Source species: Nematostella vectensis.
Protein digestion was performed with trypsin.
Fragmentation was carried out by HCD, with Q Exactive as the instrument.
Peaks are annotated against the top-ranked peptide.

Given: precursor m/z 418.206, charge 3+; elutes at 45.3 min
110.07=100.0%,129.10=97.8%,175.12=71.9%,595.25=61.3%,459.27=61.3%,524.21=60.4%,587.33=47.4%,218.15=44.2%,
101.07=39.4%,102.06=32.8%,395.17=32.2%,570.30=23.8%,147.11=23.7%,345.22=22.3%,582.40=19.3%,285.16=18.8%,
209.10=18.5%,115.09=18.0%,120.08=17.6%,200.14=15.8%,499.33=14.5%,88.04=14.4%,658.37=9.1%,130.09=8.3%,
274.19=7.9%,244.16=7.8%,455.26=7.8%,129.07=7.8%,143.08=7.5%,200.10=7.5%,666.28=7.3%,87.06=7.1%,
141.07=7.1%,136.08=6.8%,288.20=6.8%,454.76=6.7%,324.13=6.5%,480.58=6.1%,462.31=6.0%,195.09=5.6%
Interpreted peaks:
y1: 175.12
y2: 274.19
y3: 345.22
y4: 459.27
y5: 587.33
y6: 658.37
b2: 209.10
b3: 324.13
b4: 395.17
b5: 524.21
b6: 595.25
b7: 666.28
y5-NH3: 570.30
internal AA-CO: 115.09
internal AA: 143.08
internal AQ: 200.10
Imm-N: 87.06
Imm-D: 88.04
Imm-Q: 101.07
Imm-E: 102.06
Imm-H: 110.07
Proposed sequence: HADAEAAQNAVR
How sure: 99%
Competing matches: -
Modified residues: none
Monoisotopic mass: 1251.5956 Da
Intensity explained: 67%
Observed mass: 1251.596 Da
Order taken from the database: H1-A2